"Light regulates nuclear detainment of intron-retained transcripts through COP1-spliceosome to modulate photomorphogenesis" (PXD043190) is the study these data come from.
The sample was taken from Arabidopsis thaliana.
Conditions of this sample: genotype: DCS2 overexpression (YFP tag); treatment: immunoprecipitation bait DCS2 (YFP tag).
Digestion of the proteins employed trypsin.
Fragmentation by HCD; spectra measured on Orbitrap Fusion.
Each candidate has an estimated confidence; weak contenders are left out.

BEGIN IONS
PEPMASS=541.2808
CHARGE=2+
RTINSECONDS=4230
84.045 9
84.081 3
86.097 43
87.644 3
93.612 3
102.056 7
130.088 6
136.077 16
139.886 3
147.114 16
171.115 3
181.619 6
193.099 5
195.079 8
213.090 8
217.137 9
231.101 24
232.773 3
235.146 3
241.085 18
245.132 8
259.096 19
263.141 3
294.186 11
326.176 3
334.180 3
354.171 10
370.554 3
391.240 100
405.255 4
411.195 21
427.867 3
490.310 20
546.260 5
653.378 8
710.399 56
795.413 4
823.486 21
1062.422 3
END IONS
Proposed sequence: EELGYVPFK (0.99)
Theoretical neutral mass: 1080.5492 Da
Precursor mass error: -2.0 ppm
Backbone bonds with an ion: 7 of 8
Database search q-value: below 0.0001
Precursor neutral mass: 1080.547 Da
Order not shown by the fragments: none
Matched peaks:
* 147.11 = y1
* 294.19 = y2
* 391.24 = y3
* 490.31 = y4
* 653.38 = y5
* 710.40 = y6
* 823.49 = y7
* 259.10 = b2
* 130.09 = y1-NH3
* 241.09 = b2-H2O
* 354.17 = b3-H2O
* 411.20 = b4-H2O
* 102.06 = a1
* 231.10 = a2
* 171.12 = internal LG
* 217.14 = internal PF-CO
* 235.15 = internal YV-CO
* 245.13 = internal PF
* 263.14 = internal YV
* 334.18 = internal LGY
* 84.05 = imm. E-H2O
* 84.08 = imm. K-NH3
* 86.10 = imm. L/I
* 136.08 = imm. Y